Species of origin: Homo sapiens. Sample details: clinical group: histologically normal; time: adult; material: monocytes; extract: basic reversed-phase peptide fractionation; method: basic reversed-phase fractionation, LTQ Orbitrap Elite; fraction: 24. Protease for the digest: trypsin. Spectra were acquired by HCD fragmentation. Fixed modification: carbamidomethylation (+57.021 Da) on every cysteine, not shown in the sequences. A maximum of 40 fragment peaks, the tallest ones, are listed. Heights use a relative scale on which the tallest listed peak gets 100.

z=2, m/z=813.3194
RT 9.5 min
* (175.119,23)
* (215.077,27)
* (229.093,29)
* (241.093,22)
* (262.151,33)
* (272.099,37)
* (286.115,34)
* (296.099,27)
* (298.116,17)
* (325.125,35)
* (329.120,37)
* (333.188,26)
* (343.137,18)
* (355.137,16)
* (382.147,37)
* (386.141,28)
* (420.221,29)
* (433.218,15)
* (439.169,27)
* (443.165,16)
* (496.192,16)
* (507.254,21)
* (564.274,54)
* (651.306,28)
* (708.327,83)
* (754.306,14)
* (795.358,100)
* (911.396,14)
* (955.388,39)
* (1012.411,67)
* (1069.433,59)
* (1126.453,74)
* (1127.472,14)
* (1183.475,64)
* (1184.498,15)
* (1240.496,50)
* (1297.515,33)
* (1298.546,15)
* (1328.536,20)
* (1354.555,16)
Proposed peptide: (+43.01)-GGGGGGGGGGGCSGSGSSASR - secure
Calculated monoisotopic mass: 1624.6244 Da | Error: -0.1 ppm | Explained intensity: 73% | Protein match: Phosphatidylinositol 4-kinase alpha (PI4KA, P42356) | Species: Homo sapiens | Observed mass: 1624.624 Da
Labelled peaks: 175.119 -> y1; 215.077 -> b3; 229.093 -> int GGGG; 262.151 -> y2; 272.099 -> b4; 329.120 -> b5; 333.188 -> y3; 386.141 -> b6; 420.221 -> y4; 443.165 -> b7; 507.254 -> y5; 564.274 -> y6; 651.306 -> y7; 708.327 -> y8; 754.306 -> y20-H2O(2+); 795.358 -> y9; 955.388 -> y10; 1012.411 -> y11; 1069.433 -> y12; 1126.453 -> y13; 1183.475 -> y14; 1240.496 -> y15; 1297.515 -> y16